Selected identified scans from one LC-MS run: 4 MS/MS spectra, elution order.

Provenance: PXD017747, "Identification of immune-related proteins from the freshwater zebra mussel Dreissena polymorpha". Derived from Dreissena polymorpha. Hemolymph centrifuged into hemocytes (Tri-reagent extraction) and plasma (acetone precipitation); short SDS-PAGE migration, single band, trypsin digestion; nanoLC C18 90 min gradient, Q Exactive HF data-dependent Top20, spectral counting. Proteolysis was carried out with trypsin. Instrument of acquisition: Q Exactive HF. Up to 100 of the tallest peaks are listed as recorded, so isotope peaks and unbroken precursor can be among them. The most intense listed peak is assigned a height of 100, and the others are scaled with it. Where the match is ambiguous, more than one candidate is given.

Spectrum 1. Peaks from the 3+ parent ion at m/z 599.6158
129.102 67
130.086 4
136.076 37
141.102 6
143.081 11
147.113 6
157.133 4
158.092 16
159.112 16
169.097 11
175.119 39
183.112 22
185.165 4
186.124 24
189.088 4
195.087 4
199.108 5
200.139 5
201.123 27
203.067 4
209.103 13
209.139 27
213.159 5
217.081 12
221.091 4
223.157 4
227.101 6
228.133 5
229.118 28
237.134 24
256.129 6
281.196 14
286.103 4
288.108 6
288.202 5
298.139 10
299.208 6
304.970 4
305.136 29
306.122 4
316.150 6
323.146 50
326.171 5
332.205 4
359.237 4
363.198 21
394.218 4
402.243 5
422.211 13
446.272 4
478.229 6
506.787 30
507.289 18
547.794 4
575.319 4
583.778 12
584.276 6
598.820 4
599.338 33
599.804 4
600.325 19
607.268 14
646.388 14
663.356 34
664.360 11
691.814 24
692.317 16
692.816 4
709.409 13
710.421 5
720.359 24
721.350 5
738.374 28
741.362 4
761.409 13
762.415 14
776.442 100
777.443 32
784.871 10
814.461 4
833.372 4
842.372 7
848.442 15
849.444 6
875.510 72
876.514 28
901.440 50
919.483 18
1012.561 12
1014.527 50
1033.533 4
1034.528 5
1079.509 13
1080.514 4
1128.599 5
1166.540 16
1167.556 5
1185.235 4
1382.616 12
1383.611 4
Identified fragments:
- 175.119: y1
- 229.118: b2
- 201.123: a2
- 691.814: y12^2+
- 720.359: y6
- 363.198: y3
- 919.483: y8
- 692.317: y12^2+ 13C
- 158.092: y1-NH3
- 1166.540: y10
- 848.442: y7
- 607.268: y5
- 1079.509: y9
- 1382.616: y12
- 583.778: y10^2+
- 784.871: y14^2+
- 298.139: b3-H2O
- 842.372: y15^2+
- 478.229: y4
- 849.444: y7 13C
- 584.276: y10^2+ 13C
- 316.150: b3
- 1080.514: y9 13C
- 1383.611: y12 13C
- 833.372: y15-H2O^2+
- 692.816: y12^2+ 13C2
- 741.362: y13^2+
What it could be:
1) LDSVSESC[Carbamidomethyl]AKLEDSTR (prob. 99%)

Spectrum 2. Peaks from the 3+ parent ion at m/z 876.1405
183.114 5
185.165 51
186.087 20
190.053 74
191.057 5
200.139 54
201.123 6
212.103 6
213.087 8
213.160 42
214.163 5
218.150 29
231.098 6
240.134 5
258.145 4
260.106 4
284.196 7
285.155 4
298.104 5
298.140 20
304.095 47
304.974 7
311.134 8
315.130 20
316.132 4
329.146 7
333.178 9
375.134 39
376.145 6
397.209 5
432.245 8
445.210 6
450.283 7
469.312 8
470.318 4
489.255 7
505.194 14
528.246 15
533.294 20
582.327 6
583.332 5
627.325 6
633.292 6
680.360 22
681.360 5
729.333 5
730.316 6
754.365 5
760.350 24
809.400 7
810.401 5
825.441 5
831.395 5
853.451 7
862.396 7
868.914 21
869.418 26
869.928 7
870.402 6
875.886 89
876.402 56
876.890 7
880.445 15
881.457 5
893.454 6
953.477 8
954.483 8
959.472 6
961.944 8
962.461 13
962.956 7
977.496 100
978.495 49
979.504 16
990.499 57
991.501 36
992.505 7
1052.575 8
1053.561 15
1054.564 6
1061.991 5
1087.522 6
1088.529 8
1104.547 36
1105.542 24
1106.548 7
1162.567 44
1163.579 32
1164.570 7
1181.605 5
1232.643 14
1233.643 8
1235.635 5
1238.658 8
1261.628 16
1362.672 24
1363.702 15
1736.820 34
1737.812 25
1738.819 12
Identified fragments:
- 977.496: y9
- 200.139: y2-H2O
- 185.165: a2
- 978.495: y9 13C
- 1162.567: y11
- 213.160: b2
- 1163.579: y11 13C
- 218.150: y2
- 1362.672: y13
- 680.360: y6
- 298.140: int PAE
- 533.294: y5
- 979.504: y9 13C2
- 1261.628: y12
- 880.445: y8
- 333.178: y3
- 432.245: y4
- 469.312: b5
- 1088.529: y10-NH3
- 284.196: b3
- 489.255: y9^2+
- 809.400: y7
- 201.123: y2-NH3
- 959.472: y9-H2O
- 445.210: int PAEF
- 212.103: int GPG
- 810.401: y7 13C
- 681.360: y6 13C
- 397.209: int PGLE
- 214.163: b2 13C
- 470.318: b5 13C
- 258.145: y5-H2O^2+
- 285.155: int VGQ
What it could be:
1) VIAKGPGLEKDGVTVGQPAEFTVDAK (prob. 99%)

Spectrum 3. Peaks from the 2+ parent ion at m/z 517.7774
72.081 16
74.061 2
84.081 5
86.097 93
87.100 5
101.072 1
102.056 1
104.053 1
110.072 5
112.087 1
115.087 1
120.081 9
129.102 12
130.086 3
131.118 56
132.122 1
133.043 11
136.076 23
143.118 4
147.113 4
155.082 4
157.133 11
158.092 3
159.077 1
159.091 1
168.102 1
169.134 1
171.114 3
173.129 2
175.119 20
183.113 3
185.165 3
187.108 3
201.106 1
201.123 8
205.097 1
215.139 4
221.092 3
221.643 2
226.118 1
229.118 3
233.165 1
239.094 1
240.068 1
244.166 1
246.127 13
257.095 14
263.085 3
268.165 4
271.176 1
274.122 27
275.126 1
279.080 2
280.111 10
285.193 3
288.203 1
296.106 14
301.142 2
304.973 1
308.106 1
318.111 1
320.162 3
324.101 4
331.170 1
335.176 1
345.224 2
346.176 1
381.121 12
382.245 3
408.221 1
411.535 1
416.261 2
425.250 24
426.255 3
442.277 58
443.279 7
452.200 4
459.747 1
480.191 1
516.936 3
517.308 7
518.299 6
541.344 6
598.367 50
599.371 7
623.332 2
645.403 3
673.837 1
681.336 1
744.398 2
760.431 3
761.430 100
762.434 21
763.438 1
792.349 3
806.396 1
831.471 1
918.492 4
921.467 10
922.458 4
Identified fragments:
- 761.430: y7
- 86.097: L/I immonium
- 442.277: y4
- 598.367: y6
- 274.122: b2
- 425.250: y4-NH3
- 136.076: Y immonium
- 762.434: y7 13C
- 175.119: y1
- 72.081: V immonium
- 296.106: int C[Carbamidomethyl]Y-CO
- 246.127: a2
- 381.121: int C[Carbamidomethyl]YG
- 133.043: C(cam) immonium
- 921.467: y8
- 599.371: y6 13C
- 443.279: y4 13C
- 541.344: y5
- 87.100: L/I immonium 13C
- 324.101: int C[Carbamidomethyl]Y
- 155.082: int PG
- 268.165: int PGL
- 143.118: int GL-CO
- 426.255: y4-NH3 13C
- 320.162: int YGV
- 171.114: int GL
- 221.092: int YG
- 158.092: y1-NH3
- 345.224: y3
- 744.398: y7-NH3
- 221.643: y4^2+
- 763.438: y7 13C2
- 112.087: R-NH3 immonium
- 275.126: b2 13C
- 271.176: y5^2+
- 288.203: y2
- 480.191: int C[Carbamidomethyl]YGV
What it could be:
1) LC[Carbamidomethyl]YGVPGLR (prob. 99%)
Another precursor seems to contribute: C[Carbamidomethyl]FLDVSADKTALGR, 3+, precursor 518.26. Ions: b2 308.106, y4 416.261, y5 517.308, y6 645.403, y7 760.431, y8 831.471

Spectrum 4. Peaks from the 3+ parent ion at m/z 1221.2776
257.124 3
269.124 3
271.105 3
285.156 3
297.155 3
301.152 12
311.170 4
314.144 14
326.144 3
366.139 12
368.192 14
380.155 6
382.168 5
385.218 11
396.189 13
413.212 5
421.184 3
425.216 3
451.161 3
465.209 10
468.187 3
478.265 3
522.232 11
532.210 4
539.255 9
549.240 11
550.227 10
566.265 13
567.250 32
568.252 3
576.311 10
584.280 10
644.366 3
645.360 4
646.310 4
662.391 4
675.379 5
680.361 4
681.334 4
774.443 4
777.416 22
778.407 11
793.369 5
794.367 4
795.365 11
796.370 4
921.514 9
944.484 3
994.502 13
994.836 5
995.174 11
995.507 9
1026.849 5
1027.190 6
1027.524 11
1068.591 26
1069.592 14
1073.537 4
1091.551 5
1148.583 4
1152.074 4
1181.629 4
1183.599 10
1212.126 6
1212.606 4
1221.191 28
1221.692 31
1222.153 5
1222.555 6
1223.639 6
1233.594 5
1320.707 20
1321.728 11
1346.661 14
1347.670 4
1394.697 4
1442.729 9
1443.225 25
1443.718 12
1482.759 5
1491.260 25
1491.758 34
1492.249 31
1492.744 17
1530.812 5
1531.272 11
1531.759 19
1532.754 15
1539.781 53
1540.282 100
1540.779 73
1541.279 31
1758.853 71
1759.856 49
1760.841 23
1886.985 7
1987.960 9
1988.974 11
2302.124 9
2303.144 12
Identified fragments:
- 1540.282: y27^2+ 13C
- 1540.779: y27^2+ 13C2
- 1758.853: y14
- 1539.781: y27^2+
- 1759.856: y14 13C
- 1491.758: y26^2+ 13C
- 567.250: b7-NH3
- 1541.279: y27^2+ 13C3
- 1492.249: y26^2+ 13C2
- 1068.591: y9
- 1443.225: y25^2+ 13C
- 1491.260: y26^2+
- 1492.744: y26^2+ 13C3
- 368.192: int VGNP
- 1069.592: y9 13C
- 314.144: b4
- 1346.661: y11
- 566.265: b7-H2O
- 396.189: b5-NH3
- 994.502: y16^2+
- 1443.718: y25^2+ 13C2
- 2303.144: y19 13C
- 1531.272: y27-NH3^2+
- 385.218: a5
- 1988.974: y16 13C
- 1183.599: y10
- 576.311: y5
- 584.280: b7
- 1442.729: y25^2+
- 2302.124: y19
- 1987.960: y16
- 921.514: y8
- 1886.985: b20-NH3
- 413.212: b5
- 675.379: y6
- 1482.759: y26-NH3^2+
- 1347.670: y11 13C
- 774.443: y7
- 681.334: b8
- 269.124: int GNP
- 568.252: b7-NH3 13C
- 257.124: b3
- 285.156: int QGV
What it could be:
1) AGQGVGNPPPGTVIDNTVTKPEWYDFFVVSQSVR (prob. 90%)